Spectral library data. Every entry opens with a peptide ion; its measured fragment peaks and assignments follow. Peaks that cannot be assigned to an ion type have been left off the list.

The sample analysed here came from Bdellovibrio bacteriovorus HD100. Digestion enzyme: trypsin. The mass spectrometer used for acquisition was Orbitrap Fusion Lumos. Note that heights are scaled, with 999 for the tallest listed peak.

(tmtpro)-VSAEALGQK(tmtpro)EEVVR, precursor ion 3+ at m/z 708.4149
```text
305.2140 | 374 whole tag,
373.2547 | 465 y3,
376.2867 | 370 a1,
404.2819 | 807 b1,
491.3125 | 287 b2,
502.2968 | 544 y4,
562.3502 | 330 b3,
624.8638 | 405 y8(2+),
631.3389 | 241 y5,
681.4051 | 213 y9(2+),
691.3917 | 791 b4,
716.9247 | 743 y10(2+),
762.4285 | 929 b5,
811.4757 | 391 b10(2+),
816.9630 | 240 y12(2+),
860.4789 | 999 y13(2+),
875.5121 | 404 b6,
875.9924 | 450 b11(2+),
1248.7173 | 731 y8,
1361.8088 | 343 y9,
1432.8431 | 321 y10,
1719.9520 | 632 y13
```
Probability correct: 99%

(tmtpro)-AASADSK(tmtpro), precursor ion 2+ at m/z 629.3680
```text
305.2127 | 277 whole tag,
376.2511 | 687 b1,
447.2879 | 445 b2,
451.3204 | 251 y1,
534.3194 | 329 b3,
538.3525 | 999 y2,
653.3779 | 283 y3,
720.3853 | 923 b5,
811.4460 | 330 y5,
882.4813 | 416 y6
```
Probability correct: 99%

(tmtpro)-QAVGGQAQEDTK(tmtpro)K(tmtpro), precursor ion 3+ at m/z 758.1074
```text
305.2137 | 471 whole tag,
433.2715 | 999 b1,
451.3196 | 678 y1,
492.8371 | 794 y3(2+),
504.3098 | 904 b2,
603.3777 | 993 b3,
660.3984 | 258 b4,
717.4224 | 263 b5,
752.1025 | 367 precursor-18(3+),
835.4677 | 533 y10(2+),
845.4771 | 406 b6,
885.0071 | 314 y11(2+),
911.5094 | 253 b12(2+),
916.5167 | 336 b7,
920.5203 | 444 y12(2+),
1288.6403 | 525 b10
```
Probability correct: 99%

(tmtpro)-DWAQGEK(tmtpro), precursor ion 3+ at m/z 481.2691
```text
281.6793 | 100 y2-18(2+),
305.2139 | 164 whole tag,
374.2198 | 111 y4-18(2+),
420.2416 | 915 b1,
451.3199 | 816 y1,
562.3511 | 69 y2-18,
578.3263 | 233 a2,
580.3641 | 169 y2,
606.3209 | 999 b2,
619.3735 | 43 y3-18,
637.3845 | 671 y3,
649.3642 | 120 a3,
677.3577 | 526 b3,
748.4159 | 202 y4-17,
765.4418 | 47 y4,
805.4184 | 48 b4
```
Probability correct: 99%